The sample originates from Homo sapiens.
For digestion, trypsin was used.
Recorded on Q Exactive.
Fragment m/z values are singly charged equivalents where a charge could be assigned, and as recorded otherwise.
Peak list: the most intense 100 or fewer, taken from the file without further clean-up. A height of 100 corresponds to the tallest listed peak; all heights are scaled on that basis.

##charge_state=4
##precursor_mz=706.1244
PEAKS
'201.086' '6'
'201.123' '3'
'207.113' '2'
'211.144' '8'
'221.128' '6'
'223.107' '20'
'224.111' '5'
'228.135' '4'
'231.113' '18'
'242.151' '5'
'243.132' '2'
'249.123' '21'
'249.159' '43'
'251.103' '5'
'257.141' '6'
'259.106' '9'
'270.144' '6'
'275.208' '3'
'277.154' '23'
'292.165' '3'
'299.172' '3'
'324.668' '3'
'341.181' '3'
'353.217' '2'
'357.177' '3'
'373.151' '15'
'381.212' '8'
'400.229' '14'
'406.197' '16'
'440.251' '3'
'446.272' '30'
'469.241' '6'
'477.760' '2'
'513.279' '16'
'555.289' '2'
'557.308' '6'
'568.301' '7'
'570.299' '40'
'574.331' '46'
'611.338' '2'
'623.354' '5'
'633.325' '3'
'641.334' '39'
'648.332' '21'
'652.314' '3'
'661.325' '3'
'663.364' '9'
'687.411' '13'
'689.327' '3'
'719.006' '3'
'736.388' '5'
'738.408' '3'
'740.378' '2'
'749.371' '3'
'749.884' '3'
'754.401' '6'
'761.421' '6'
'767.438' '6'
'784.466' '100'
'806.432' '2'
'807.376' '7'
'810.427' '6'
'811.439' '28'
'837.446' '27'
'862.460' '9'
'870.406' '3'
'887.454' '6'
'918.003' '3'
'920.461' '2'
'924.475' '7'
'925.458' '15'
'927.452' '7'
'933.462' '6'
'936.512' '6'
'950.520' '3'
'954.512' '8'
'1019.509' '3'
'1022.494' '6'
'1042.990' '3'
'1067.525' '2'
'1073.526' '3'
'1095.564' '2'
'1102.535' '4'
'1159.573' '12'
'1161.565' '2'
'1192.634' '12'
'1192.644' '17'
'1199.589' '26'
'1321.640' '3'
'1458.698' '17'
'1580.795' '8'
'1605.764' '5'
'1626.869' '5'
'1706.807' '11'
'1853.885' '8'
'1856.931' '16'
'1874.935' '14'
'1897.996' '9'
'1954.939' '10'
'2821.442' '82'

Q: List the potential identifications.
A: YLEVQYKPQVHIQM(+15.99)TYPLQGLTR
Posterior probability: 98%

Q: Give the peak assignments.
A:
| m/z | ion |
|---|---|
| 446.272 | y4 |
| 574.331 | y5 |
| 687.411 | y6 |
| 784.466 | y7 |
| 1897.996 | y16 |
| 277.154 | b2 |
| 406.197 | b3 |
| 633.325 | b5 |
| 924.475 | b7 |
| 1626.869 | b13 |
| 887.454 | b14(2+) |
| 1874.935 | b15 |
| 1019.509 | b16(2+) |
| 557.308 | y5-NH3 |
| 767.438 | y7-NH3 |
| 1856.931 | b15-H2O |
| 249.159 | a2 |
| 299.172 | int LQG |
| 357.177 | int EVQ |